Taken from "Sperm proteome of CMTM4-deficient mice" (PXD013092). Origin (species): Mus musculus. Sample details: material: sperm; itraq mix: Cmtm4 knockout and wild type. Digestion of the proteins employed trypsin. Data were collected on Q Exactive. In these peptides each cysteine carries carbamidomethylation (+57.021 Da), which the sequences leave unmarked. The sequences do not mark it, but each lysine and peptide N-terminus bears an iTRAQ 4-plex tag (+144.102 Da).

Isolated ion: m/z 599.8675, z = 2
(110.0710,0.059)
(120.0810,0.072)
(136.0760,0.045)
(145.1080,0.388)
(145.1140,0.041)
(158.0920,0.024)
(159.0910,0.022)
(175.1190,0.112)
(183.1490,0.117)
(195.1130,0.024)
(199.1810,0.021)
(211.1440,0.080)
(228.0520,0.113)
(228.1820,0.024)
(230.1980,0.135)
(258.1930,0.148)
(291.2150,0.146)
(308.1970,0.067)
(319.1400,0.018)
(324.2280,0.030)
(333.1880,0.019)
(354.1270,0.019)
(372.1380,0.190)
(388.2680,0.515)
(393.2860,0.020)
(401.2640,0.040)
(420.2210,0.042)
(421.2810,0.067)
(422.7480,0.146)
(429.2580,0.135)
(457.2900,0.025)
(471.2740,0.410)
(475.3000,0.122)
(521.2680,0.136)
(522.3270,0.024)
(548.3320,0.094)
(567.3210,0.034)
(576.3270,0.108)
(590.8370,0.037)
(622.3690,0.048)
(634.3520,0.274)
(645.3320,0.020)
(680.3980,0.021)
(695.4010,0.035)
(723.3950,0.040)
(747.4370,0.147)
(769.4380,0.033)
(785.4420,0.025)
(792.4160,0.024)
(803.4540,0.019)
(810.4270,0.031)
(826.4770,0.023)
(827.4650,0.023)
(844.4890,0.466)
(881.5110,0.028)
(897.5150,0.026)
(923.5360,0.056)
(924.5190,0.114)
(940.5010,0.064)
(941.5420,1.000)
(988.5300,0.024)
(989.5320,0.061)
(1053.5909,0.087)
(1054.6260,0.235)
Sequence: LPPILTSASR
Conf.: 0.99
Formula: C51[13C]3H95N14[15N]O15 | Precursor mass error: +0.1 ppm | Cleavages seen: 8 of 9 | Order not fixed by the main ion series: A8-S9
Peak identities: 941.5420 -> y(9); 844.4890 -> y(8); 471.2740 -> y(9)^2+; 145.1080 -> tag ion; 634.3520 -> y(6); 258.1930 -> b(1); 747.4370 -> y(7); 422.7480 -> y(8)^2+; 521.2680 -> y(5); 230.1980 -> a(1); 183.1490 -> int. PI-28; 924.5190 -> y(9)-17; 175.1190 -> y(1); 211.1440 -> int. PI; 421.2810 -> int. PPIL; 308.1970 -> int. PPI; 923.5360 -> y(9)-18; 420.2210 -> y(4); 324.2280 -> int. PIL; 195.1130 -> int. PP; 158.0920 -> y(1)-17; 522.3270 -> int. PPILT; 827.4650 -> y(8)-17; 826.4770 -> y(8)-18; 333.1880 -> y(3)